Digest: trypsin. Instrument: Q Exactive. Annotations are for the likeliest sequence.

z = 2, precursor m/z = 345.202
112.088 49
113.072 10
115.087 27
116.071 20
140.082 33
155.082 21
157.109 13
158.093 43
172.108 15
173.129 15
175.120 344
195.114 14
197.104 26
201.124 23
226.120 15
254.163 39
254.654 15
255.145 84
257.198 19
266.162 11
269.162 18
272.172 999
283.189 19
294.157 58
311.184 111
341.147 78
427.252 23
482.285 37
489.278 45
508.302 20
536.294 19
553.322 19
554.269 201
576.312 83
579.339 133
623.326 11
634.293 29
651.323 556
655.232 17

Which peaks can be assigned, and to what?
175.12 is y1 +R, 489.28 is y5, 576.31 is y6 +S, 201.12 is b2 +IS, 157.11 is y1-H2O, 158.09 is y1-NH3, 173.13 is a2, 112.09 is R-NH3 immonium

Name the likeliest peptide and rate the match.
ISSGGLR
Confidence: 85%
Runners-up: another sequence or form, 15%

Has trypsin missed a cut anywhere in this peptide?
Missed cleavages: none.